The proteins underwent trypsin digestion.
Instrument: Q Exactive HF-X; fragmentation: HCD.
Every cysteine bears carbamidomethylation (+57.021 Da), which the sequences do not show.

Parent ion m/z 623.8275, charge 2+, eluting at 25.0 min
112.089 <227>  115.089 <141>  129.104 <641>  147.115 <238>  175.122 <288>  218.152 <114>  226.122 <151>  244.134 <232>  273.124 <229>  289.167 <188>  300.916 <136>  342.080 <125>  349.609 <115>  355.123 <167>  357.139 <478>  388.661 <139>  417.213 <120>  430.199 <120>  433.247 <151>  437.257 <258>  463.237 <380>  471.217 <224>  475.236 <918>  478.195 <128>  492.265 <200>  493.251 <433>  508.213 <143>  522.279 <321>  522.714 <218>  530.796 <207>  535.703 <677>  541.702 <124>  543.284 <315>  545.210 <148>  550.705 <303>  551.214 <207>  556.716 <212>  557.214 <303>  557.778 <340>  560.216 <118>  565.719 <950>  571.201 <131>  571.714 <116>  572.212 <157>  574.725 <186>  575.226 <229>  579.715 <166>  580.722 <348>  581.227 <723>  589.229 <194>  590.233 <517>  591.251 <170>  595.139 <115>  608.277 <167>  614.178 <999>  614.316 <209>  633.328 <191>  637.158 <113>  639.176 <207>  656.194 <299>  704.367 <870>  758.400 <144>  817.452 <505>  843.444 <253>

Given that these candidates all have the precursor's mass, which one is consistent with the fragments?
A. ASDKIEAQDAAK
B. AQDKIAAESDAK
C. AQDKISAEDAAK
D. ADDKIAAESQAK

D. How many b and y ions does each candidate match? 2 for A, 2 for B, 2 for C and 8 for D.

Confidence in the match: 0.99
Annotation: 704.37 is y7 | 129.10 is y1-H2O | 817.45 is y8 | 522.28 is y10-NH3++ | 543.28 is b5 | 147.12 is y1 | 530.80 is y10++ | 633.33 is y6 | 433.25 is y4 | 430.20 is b4 | 218.15 is y2